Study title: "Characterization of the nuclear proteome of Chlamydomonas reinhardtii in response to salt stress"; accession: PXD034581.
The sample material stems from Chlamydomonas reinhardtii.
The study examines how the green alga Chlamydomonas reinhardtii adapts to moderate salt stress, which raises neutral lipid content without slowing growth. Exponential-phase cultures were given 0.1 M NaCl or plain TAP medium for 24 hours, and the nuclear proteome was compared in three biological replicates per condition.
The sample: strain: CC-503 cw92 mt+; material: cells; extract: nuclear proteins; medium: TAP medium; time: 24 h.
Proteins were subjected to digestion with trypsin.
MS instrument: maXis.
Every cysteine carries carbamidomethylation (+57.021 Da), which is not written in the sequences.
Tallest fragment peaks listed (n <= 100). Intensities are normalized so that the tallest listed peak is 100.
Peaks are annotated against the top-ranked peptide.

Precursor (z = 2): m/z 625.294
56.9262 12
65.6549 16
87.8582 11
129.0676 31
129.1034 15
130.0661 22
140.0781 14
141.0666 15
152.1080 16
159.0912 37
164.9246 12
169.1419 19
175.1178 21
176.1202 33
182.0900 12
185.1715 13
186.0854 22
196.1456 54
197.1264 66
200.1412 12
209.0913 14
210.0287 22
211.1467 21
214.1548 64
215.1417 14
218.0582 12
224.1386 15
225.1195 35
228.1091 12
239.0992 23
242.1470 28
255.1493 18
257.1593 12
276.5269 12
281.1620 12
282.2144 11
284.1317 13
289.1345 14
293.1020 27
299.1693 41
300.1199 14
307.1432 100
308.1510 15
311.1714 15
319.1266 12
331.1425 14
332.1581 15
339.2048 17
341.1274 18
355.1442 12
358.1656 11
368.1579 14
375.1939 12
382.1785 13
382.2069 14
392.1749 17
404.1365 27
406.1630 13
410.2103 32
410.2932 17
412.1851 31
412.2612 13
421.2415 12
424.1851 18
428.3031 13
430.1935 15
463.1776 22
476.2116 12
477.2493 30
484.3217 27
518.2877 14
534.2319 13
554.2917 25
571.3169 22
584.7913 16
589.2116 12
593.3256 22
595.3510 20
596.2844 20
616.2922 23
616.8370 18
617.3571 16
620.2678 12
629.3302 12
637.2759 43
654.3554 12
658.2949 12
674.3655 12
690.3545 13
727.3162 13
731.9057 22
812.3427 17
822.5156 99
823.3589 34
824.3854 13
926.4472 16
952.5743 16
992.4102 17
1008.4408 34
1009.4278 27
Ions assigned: 129.1034 [y1-H2O] | 159.0912 [imm W] | 214.1548 [a2] | 224.1386 [b2-H2O] | 225.1195 [b2-NH3] | 242.1470 [b2] | 281.1620 [b3-H2O] | 289.1345 [y2-H2O] | 299.1693 [b3] | 307.1432 [y2] | 331.1425 [int. CGL] | 404.1365 [int. WCG] | 410.2103 [b4-NH3] | 412.1851 [y6^2] | 476.2116 [y7^2] | 477.2493 [y4] | 596.2844 [b5-NH3] | 616.2922 [p-H2O^2] | 637.2759 [y5] | 812.3427 [b7-H2O] | 823.3589 [y6] | 1008.4408 [y8]
Interpretation: QLGQWCGLCK
Assignment confidence: 99%
PTMs: only the fixed ones
Elemental formula: C53H84N16O15S2
Monoisotopic mass: 1248.5743 Da
Explained intensity: 32%
Bonds covered: 6 of 9
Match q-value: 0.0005
Protein match: 40S ribosomal protein S12 (CHLRE_04g214503v5, A8J9T0)
Residues: 93-102
Species: Chlamydomonas reinhardtii
Observed mass: 1248.573 Da